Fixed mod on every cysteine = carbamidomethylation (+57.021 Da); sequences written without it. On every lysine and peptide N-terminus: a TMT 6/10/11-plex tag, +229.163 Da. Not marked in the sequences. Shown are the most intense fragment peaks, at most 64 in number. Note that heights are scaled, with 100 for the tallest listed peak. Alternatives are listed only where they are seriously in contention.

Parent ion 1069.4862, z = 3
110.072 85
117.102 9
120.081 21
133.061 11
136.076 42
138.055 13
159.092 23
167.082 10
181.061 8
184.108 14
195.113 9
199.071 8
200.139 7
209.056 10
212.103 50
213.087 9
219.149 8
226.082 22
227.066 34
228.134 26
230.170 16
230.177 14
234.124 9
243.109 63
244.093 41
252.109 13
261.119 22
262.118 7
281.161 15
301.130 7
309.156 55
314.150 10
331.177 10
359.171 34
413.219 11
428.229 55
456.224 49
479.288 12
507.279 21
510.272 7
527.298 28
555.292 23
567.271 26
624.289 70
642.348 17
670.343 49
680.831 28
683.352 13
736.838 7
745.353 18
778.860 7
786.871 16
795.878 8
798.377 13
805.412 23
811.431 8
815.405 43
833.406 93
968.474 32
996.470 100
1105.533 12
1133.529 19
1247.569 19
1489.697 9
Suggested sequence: GGYYYYHNLETQEGGWDEPPNFVQN, 99%
Share of listed intensity explained: 81%
Backbone bonds with an ion: 12 of 24
Source protein: Ras GTPase-activating-like protein IQGAP1 (IQGAP1, P46940)
Position in protein: 692-716
Protein's organism: Homo sapiens
Precursor neutral mass: 3205.437 Da
Stretches of unproven order: G1-Y3, Q12-E18, P19-V23
Ions assigned:
110.072 85 imm(H)
117.102 9 ?
120.081 21 imm(F)
133.061 11 y1
136.076 42 imm(Y)
138.055 13 ?
159.092 23 imm(W)
167.082 10 ?
181.061 8 ?
184.108 14 int. PN-CO
195.113 9 int. PP
199.071 8 ?
200.139 7 int. NL-CO
209.056 10 ?
212.103 50 int. PN
213.087 9 ?
219.149 8 ?
226.082 22 ?
227.066 34 ?
228.134 26 int. NL
230.170 16 tag ion
230.177 14 ?
234.124 9 int. NF-CO
243.109 63 y2-H2O
244.093 41 y2-NH3
252.109 13 int. HN
261.119 22 y2
262.118 7 int. NF
281.161 15 ?
301.130 7 int. YH
309.156 55 int. PPN
314.150 10 ?
331.177 10 ?
359.171 34 int. PNF
413.219 11 ?
428.229 55 ?
456.224 49 int. PPNF
479.288 12 a3
507.279 21 b3
510.272 7 ?
527.298 28 ?
555.292 23 int. PPNFV
567.271 26 b7^2+
624.289 70 b8^2+
642.348 17 a4
670.343 49 b4
680.831 28 b9^2+
683.352 13 int. PPNFVQ
736.838 7 b10-NH3^2+
745.353 18 b10^2+
778.860 7 ?
786.871 16 b11-H2O^2+
795.878 8 b11^2+
798.377 13 y7-NH3
805.412 23 a5
811.431 8 ?
815.405 43 y7
833.406 93 b5
968.474 32 a6
996.470 100 b6
1105.533 12 a7
1133.529 19 b7
1247.569 19 b8
1489.697 9 b10

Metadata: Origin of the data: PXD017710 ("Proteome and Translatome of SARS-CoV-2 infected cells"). Organism(s): Homo sapiens. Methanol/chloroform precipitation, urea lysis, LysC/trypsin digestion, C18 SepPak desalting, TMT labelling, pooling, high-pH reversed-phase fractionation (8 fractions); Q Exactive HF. Sample conditions: run type: fraction series; material: cells; fraction: 3. The protease here was trypsin. Precursors were fragmented using HCD; instrument: Q Exactive HF.